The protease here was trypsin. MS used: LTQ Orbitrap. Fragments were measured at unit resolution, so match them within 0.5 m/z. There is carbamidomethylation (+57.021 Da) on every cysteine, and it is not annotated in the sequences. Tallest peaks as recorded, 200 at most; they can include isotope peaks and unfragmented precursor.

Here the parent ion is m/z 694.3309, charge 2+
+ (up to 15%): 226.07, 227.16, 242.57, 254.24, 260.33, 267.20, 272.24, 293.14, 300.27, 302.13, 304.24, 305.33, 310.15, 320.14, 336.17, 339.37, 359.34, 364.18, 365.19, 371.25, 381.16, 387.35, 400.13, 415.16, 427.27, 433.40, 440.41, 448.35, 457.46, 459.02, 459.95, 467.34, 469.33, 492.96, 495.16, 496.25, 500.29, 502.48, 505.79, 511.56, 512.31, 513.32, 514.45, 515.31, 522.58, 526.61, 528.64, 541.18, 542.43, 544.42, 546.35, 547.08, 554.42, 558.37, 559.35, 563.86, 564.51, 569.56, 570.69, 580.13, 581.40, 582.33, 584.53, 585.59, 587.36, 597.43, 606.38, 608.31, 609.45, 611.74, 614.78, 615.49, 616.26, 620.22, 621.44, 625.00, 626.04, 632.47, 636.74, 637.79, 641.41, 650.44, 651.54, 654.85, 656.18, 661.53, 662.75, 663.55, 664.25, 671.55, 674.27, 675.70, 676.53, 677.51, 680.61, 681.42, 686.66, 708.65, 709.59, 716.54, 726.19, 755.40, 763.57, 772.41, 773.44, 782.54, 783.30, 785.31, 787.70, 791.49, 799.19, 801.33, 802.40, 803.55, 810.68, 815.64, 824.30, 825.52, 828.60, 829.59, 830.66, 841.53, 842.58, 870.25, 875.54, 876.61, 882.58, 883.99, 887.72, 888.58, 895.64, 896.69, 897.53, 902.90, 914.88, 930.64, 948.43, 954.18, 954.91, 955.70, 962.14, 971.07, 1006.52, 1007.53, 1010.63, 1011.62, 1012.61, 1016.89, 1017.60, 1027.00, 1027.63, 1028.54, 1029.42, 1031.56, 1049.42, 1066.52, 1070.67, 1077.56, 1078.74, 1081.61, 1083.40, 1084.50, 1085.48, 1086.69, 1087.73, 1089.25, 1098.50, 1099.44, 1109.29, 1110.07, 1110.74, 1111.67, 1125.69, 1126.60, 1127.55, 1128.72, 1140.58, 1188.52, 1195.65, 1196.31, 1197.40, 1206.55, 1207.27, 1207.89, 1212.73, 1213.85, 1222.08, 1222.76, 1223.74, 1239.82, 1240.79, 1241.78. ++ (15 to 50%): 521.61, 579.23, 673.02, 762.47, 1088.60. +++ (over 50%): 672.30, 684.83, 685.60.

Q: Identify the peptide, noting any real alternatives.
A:
  LWAEDGEFTSAR[+6.0201] (high)

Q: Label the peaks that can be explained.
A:
- 272.24: a2
- 300.27: b2
- 339.37: y3
- 440.41: y4
- 500.29: b4
- 615.49: b5
- 672.30: b6
- 685.60: prec-H2O^2+
- 773.44: y7
- 801.33: b7
- 888.58: y8
- 1017.60: y9
- 1088.60: y10

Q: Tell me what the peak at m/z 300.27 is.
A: m/z 300.27 represents b2, namely the first 2 residues (LW), charge 1+.

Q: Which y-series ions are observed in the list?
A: y3, y4, y7, y8, y9 and y10.

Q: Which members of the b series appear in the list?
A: b2, b4, b5, b6 and b7.

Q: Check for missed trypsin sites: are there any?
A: Zero.